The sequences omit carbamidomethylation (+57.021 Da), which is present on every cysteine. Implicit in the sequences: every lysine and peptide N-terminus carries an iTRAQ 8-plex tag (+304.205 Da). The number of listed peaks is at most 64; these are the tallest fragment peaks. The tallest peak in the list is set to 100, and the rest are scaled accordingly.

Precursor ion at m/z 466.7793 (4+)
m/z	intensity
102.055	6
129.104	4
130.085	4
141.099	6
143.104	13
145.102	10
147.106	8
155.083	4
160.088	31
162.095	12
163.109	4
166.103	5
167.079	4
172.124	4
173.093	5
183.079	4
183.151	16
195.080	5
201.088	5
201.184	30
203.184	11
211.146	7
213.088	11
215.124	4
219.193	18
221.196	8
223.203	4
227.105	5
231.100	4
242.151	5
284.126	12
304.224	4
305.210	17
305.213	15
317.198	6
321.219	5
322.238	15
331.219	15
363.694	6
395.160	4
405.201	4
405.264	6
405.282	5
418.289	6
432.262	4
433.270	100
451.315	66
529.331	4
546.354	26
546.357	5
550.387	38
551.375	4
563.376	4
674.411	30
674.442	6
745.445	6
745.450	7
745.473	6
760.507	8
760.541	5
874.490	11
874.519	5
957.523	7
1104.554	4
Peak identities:
  102.055 immonium E
  173.093 int(AE-CO)
  201.088 int(AE)
  242.151 int(LQ)
  305.210 whole tag
  433.270 b1
  451.315 y1
  529.331 b2-NH3
  546.354 b2
  550.387 y2
  674.411 b3
  745.450 b4
  874.490 b5
  957.523 b6-H2O
First choice: QLQAETEPIVK
Reliability: secure
Alternative assignments: nothing close
Mods: only the fixed ones
Intensity explained: 46%
Backbone bonds with an ion: 7 of 10
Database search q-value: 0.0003
Protein's organism: Mus musculus
Precursor neutral mass: 1863.088 Da
Order not shown by the fragments: T6-I9

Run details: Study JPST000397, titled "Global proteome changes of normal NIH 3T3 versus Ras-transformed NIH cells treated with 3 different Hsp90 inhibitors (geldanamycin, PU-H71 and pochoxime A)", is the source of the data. The sample was prepared from Mus musculus. The sample was digested using trypsin. The instrument was TripleTOF 5600.